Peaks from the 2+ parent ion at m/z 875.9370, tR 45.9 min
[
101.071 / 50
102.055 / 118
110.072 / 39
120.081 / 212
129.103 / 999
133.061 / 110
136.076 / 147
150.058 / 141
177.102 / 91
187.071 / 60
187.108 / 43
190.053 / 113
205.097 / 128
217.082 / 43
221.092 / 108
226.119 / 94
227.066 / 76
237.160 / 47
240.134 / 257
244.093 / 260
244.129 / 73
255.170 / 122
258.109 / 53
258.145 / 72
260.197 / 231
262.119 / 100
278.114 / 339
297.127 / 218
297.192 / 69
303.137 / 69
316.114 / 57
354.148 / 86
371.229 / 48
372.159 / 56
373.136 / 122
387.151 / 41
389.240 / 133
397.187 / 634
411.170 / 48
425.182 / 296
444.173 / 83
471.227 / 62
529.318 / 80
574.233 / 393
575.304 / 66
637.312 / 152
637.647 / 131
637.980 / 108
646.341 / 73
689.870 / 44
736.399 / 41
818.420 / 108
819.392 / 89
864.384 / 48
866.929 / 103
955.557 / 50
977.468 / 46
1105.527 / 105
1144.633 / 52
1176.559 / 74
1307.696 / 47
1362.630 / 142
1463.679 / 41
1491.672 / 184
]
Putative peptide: DQEAYTRIQAGEEKL
Match confidence: firm
Other possibilities: n/a
PTMs: none
Elemental formula: C74H119N21O28
Theoretical neutral mass: 1749.8533 Da
Explained intensity: 31%
Cleavages seen: 11 of 14
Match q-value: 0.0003
Protein match: Long-chain fatty acid transport protein 4 (Slc27a4, Q91VE0)
Neutral mass: 1749.859 Da
Residues the ladder does not order: T6-R7, G11-E12, K14-L15
Fragment assignments: 260.197: y2 | 389.240: y3 | 575.304: y5 | 646.341: y6 | 1144.633: y10 | 1307.696: y11 | 689.870: y12^2 | 818.420: y14^2 | 244.093: b2 | 373.136: b3 | 444.173: b4 | 864.384: b7 | 977.468: b8 | 1105.527: b9 | 1176.559: b10 | 1362.630: b12 | 1491.672: b13 | 371.229: y3-H2O | 227.066: b2-NH3 | 1463.679: a13 | 866.929: parent-H2O^2 | 258.109: AGE internal | 316.114: GEE internal | 387.151: AGEE internal | 101.071: immonium Q | 102.055: immonium E | 136.076: immonium Y

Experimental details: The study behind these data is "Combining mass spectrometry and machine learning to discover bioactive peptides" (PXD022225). Organism(s): Mus musculus. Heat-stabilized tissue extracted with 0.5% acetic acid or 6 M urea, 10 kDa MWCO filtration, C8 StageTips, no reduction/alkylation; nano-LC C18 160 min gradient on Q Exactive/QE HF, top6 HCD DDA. The sample: material: brain; strain: C57BL/KS; genotype: Lepr db/+; health: lean control; time: age 15 weeks. The analysis was done without digesting the sample with a protease. The data were collected using HCD fragmentation.